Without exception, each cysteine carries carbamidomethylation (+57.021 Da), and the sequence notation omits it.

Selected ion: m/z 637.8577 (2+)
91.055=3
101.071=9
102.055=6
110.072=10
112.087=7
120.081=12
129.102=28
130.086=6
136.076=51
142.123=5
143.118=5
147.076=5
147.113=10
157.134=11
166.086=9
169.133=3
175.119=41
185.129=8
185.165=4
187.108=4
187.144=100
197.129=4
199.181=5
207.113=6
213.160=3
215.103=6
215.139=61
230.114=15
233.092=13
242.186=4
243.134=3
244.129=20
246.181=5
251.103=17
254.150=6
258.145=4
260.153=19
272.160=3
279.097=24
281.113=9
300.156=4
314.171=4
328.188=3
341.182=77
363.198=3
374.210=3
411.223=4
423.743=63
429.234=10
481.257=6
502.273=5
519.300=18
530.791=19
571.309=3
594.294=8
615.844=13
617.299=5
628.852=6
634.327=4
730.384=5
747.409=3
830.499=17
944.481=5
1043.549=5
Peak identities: 112.09 -> imm(R-NH3); 175.12 -> y1; 185.17 -> int IV-CO; 187.11 -> int VD-CO; 187.14 -> a2; 197.13 -> b2-H2O; 213.16 -> int IV; 215.10 -> int VD; 215.14 -> b2; 314.17 -> int VDV; 328.19 -> int IVD; 374.21 -> y6 2+; 411.22 -> b4-H2O; 423.74 -> y7 2+; 429.23 -> b4; 481.26 -> y8 2+; 502.27 -> y4-NH3; 519.30 -> y4; 530.79 -> y9 2+; 617.30 -> y5-NH3; 628.85 -> prec-H2O 2+; 634.33 -> y5; 730.38 -> y6-NH3; 747.41 -> y6; 1043.55 -> y9-NH3
Likeliest peptide: TIVDVLDSTRR
How sure: firm, 99%
Modifications: none
Intensity explained: 46%
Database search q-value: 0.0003
Source protein: Outer membrane protein TolC (tolC, A0AAW4AV72)
Position in protein: 380-390
Organism: Vibrio anguillarum
Observed mass: 1273.701 Da

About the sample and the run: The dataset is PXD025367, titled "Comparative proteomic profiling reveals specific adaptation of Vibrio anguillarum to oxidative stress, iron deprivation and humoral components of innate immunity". The origin of the sample is Vibrio anguillarum. Peptides were produced with trypsin as the protease. Instrument used: Q Exactive. Fragmentation used: HCD.